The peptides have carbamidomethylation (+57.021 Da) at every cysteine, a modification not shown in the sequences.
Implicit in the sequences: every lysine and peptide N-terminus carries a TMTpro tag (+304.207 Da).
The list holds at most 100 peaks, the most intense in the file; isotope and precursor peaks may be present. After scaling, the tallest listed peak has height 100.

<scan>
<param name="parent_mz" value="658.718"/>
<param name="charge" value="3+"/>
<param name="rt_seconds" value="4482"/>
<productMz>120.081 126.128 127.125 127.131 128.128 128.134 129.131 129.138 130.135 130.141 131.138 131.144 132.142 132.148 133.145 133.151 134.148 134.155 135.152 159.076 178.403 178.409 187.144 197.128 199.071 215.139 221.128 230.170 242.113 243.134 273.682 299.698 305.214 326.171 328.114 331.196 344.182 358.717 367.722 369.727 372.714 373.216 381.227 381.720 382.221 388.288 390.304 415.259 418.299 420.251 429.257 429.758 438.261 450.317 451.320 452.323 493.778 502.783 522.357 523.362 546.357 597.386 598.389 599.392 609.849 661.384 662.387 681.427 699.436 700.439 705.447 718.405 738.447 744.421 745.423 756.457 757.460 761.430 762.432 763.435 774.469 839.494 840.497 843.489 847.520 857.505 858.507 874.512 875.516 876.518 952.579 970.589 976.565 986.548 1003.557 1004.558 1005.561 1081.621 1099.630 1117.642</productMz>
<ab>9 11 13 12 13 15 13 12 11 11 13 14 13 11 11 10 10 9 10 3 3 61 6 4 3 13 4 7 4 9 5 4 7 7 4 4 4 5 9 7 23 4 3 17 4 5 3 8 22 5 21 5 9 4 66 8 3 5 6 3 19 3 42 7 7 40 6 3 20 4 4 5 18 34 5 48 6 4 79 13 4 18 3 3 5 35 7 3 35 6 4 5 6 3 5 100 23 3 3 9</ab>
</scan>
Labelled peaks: y1 +K (451.320) | y2 +F (598.389) | y2 2+ (299.698) | y3 +T (699.436) | y4 +G (756.457) | y5 +T (857.505) | y5 2+ (429.257) | y6 +I (970.589) | y7 +E (1099.630) | b1 +I (418.299) | b2 +Q (546.357) | b3 +D (661.384) | b4 +T (762.432) | b5 +I (875.516) | b6 +E (1004.558) | b7 +I (1117.642) | y3-H2O (681.427) | y4-H2O (738.447) | y4-H2O 2+ (369.727) | y5-H2O (839.494) | y5-H2O 2+ (420.251) | y6-H2O (952.579) | y7-H2O (1081.621) | b4-H2O (744.421) | b6-H2O (986.548) | a1 (390.304) | a5 (847.520) | a6 (976.565) | internal TG (159.076) | internal TI-CO (187.144) | internal TI-H2O (197.128) | internal TI (215.139) | internal IE (243.134) | internal TIE-H2O (326.171) | internal TIE (344.182) | F immonium (120.081) | whole tag (305.214) | reporter (126.128) | reporter (127.125) | reporter (127.131) | reporter (128.128) | reporter (128.134) | reporter (129.131) | reporter (129.138) | reporter (130.135) | reporter (130.141) | reporter (131.138) | reporter (131.144) | reporter (132.142) | reporter (132.148) | reporter (133.145) | reporter (133.151) | reporter (134.148) | reporter (134.155) | reporter (135.152) | y5 2+ M+1 (429.758) | y1 M+1 (452.323) | y2 M+1 (599.392) | b3 M+1 (662.387) | y3 M+1 (700.439) | b4-H2O M+1 (745.423) | y4 M+1 (757.460) | b4 M+1 (763.435) | y5-H2O M+1 (840.497) | y5 M+1 (858.507) | b5 M+1 (876.518) | b6 M+1 (1005.561)
Top hit: IQDTIEITGTFK (confidence 99%)
PTMs: only the fixed ones
Molecular formula: C77[13C]14H150N16[15N]4O27
Calculated mass: 1973.1330 Da
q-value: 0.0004
Observed mass: 1973.132 Da
Order not shown by the fragments: none

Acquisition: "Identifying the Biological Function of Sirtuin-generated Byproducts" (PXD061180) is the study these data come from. organism=Homo sapiens. Sample conditions: strain: HCT116; material: cell lysate; extract: soluble fraction after 48-58 °C heat gradient; multiplexed treatments: water control, O-acetyl-ADP-ribose, ADP-ribose, nicotinamide, NAD, AMP (1 mM each). The protease here was trypsin. Fragment spectra were generated by HCD and measured on Orbitrap Fusion Lumos.